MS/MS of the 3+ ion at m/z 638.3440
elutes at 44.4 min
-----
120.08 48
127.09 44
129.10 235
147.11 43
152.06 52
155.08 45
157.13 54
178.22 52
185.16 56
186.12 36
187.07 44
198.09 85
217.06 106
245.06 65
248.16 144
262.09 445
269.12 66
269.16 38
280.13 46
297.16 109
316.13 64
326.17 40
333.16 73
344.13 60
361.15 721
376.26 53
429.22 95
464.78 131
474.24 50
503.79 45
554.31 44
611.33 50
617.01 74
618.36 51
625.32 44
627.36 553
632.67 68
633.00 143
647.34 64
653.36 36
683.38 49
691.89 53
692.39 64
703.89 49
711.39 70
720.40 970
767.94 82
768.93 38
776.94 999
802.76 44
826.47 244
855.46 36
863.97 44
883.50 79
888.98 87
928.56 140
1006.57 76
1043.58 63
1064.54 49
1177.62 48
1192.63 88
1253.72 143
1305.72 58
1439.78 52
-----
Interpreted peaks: 147.11 (y1 +K), 248.16 (y2 +T), 376.26 (y3 +K), 928.56 (y8), 464.78 (y8^2), 1043.58 (y9 +D), 1253.72 (y11 +PI), 627.36 (y11^2), 691.89 (y12^2 +E), 1439.78 (y13 +G), 720.40 (y13^2), 776.94 (y14^2 +I), 826.47 (y15^2 +V), 262.09 (b2 +M(+15.99)N), 361.15 (b3 +V), 474.24 (b4 +I), 129.10 (y1-H2O), 618.36 (y11-H2O^2), 711.39 (y13-H2O^2), 767.94 (y14-H2O^2), 198.09 (b2-CH4SO), 245.06 (b2-NH3), 297.16 (b3-CH4SO), 344.13 (b3-NH3), 333.16 (a3), 617.01 (precursor-CH4SO^3), 632.67 (precursor-NH3^3), 127.09 (internal GP-CO), 155.08 (internal GP), 187.07 (internal GE), 326.17 (internal PID), 633.00 (precursor-NH3^3+i), 692.39 (y12^2+i)
Proposed sequence: M(+15.99)NVIGEPIDERGPIKTK, 0.99
Molecular formula: C82H141N23O27S
Monoisotopic mass: 1912.0088 Da
Explained intensity: 78%
Bonds covered: 10 of 16
Protein: ATP synthase F(1) complex subunit beta, mitochondrial (ATP5F1B, P06576)
Location: 145-161
Species: Homo sapiens

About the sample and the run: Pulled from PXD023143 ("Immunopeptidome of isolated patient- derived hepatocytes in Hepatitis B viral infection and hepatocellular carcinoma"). Material from Homo sapiens was analysed. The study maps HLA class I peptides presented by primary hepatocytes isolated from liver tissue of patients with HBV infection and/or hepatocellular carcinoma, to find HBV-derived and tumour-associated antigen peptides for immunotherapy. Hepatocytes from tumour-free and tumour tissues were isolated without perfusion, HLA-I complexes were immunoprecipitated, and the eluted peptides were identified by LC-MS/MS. The sample: extract: HLA-I bound peptides (immunoprecipitation). Enzyme field: none; sample not digested. Peptides were fragmented with HCD and the spectra were recorded on Orbitrap Fusion Lumos.